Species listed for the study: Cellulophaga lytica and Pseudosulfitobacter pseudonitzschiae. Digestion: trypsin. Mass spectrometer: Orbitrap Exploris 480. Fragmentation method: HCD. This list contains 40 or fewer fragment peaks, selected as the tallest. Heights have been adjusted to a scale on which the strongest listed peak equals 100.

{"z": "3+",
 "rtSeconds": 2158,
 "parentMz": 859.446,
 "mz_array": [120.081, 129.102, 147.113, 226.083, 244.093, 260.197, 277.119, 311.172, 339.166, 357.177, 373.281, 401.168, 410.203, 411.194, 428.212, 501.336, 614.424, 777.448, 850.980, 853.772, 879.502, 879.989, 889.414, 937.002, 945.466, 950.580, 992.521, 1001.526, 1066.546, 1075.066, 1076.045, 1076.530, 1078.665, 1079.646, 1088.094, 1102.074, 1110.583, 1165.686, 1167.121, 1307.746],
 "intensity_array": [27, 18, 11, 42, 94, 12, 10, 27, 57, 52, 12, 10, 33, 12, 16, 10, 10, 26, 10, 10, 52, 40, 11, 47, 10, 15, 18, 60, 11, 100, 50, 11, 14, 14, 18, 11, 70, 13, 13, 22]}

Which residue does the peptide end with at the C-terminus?
Lysine (K).

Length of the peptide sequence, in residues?
The peptide has 22 residues.

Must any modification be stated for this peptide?
No, none to report.

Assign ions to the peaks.
ion	m/z
y1 +K	147.113
y2 +I	260.197
y3 +I	373.281
y4 +Q	501.336
y5 +L	614.424
y8 +AHQ	950.580
y9 +K	1078.665
y11 +ND	1307.746
y13++ +FV	777.448
y14++ +F	850.980
y16++ +DG	937.002
y17++ +E	1001.526
y18++ +F	1075.066
y19++ +A	1110.583
y20++ +L	1167.121
b2 +EN	244.093
b3 +L	357.177
b4 +A	428.212
y1-H2O	129.102
y17-H2O++	992.521
y18-NH3++	1066.546
y19-NH3++	1102.074
b2-H2O	226.083
b3-H2O	339.166
b4-H2O	410.203
prec-NH3+++	853.772
int(FE)	277.119
immonium F	120.081

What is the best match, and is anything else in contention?
ENLAFEDGFFVNDKAHQLQIIK [0.99]